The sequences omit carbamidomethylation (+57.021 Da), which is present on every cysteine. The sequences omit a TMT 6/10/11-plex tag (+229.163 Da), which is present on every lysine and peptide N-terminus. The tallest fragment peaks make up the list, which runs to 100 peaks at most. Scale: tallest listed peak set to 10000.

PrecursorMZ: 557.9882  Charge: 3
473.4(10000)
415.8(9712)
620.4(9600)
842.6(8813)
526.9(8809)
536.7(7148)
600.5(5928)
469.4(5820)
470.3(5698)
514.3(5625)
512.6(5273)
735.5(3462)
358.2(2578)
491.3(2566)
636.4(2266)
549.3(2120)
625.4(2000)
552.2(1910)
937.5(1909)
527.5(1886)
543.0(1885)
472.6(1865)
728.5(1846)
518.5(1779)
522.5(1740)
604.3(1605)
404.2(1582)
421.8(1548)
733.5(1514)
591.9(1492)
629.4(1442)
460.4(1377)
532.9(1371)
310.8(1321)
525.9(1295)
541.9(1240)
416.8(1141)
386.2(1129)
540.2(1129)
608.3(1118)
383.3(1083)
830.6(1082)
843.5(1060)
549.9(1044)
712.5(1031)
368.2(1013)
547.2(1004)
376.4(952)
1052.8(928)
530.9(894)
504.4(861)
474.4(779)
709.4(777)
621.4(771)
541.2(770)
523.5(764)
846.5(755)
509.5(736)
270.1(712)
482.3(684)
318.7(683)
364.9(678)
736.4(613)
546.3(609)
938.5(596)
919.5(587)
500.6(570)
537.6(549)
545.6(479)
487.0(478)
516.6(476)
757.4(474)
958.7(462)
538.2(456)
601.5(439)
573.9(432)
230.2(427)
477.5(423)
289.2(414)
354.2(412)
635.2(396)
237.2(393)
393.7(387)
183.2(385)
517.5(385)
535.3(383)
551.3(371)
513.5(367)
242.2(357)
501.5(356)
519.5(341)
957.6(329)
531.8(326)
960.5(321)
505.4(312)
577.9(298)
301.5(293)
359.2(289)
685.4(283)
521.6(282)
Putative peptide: EAAQVNPIM(+15.99)PK
Reliability: 99%
Lower-ranked matches: none
PTMs: oxidation on M9; Molecular formula: C68[13C]8H128N16[15N]2O21S; Precursor error: -0.2 ppm; Matched intensity: 41%; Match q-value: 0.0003; Protein: Isoform 3 of Ligand-dependent corepressor (LCOR, Q96JN0-3); Location: 1062-1072; Organism: Homo sapiens; Observed mass: 1670.943 Da
Fragment matches: 473.4 y2 or a3, 415.8 y5^2+, 620.4 y3, 842.6 b6, 526.9 b8^2+, 600.5 b9^2+, 552.2 precursor-18^3+, 728.5 b5, 522.5 y7^2+, 421.8 b6^2+, 733.5 y4, 629.4 b4, 310.8 y3^2+, 830.6 y5, 843.5 b6 M+1, 376.4 y1, 1052.8 b8, 621.4 y3 M+1

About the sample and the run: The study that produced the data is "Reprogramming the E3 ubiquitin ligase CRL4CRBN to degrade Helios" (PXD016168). Source organism: Homo sapiens. Protein cleavage by trypsin. Acquisition details: instrument Orbitrap Fusion Lumos, fragmentation CID. MS2 resolution: low (0.5 m/z tolerance).